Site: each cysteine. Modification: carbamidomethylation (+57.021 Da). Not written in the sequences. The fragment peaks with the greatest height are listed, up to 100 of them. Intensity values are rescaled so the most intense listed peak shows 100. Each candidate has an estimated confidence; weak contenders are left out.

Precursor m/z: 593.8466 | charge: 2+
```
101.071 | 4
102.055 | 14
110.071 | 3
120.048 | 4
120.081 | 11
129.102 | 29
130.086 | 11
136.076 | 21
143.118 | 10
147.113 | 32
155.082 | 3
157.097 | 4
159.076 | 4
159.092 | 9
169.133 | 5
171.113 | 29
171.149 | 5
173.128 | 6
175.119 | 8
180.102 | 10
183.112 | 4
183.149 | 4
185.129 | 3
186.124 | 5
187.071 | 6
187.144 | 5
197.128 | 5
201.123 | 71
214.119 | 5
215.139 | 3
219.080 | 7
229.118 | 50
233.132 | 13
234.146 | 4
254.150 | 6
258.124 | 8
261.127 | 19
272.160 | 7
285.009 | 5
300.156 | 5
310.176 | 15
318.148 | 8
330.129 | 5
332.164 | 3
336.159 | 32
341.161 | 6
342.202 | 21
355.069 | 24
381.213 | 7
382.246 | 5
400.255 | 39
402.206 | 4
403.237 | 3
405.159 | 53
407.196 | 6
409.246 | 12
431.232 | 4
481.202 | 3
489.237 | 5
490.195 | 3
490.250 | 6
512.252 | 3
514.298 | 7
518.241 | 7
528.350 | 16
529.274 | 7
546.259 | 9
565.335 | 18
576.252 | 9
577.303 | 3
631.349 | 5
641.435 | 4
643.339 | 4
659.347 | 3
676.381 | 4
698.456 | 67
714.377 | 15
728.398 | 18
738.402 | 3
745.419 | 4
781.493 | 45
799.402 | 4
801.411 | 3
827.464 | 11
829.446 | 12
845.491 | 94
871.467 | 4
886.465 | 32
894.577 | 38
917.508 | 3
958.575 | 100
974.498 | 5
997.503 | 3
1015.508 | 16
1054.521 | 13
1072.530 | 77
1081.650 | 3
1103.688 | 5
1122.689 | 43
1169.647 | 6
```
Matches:
1. DIIM(ox)GIKPGVK 99%
Modified residues: oxidation on M4
Precursor error: -0.4 ppm
Backbone bonds with an ion: 7 of 10
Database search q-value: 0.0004
Observed mass: 1185.679 Da
Order not shown by the fragments: D1-I2, P8-V10
Marked peaks: 129.102 (y1-H2O); 130.086 (y1-NH3); 147.113 (y1); 201.123 (a2); 229.118 (b2); 254.150 (PGV internal); 318.148 (IM(ox)G internal); 342.202 (b3); 382.246 (y4-H2O); 400.255 (y4); 431.232 (IIM(ox)G internal); 489.237 (b4); 528.350 (y5); 546.259 (b5); 631.349 (a6); 641.435 (y6); 659.347 (b6); 698.456 (y7); 781.493 (y8-CH4SO); 845.491 (y8); 894.577 (y9-CH4SO); 958.575 (y9)

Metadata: The material is from Nicotiana benthamiana. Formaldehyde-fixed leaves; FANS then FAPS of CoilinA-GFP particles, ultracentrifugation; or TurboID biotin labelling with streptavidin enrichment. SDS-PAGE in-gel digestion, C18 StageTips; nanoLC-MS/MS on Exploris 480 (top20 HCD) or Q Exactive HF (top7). Proteolysis was carried out with trypsin. Fragments with a clear isotope pattern were recalculated as singly charged ions.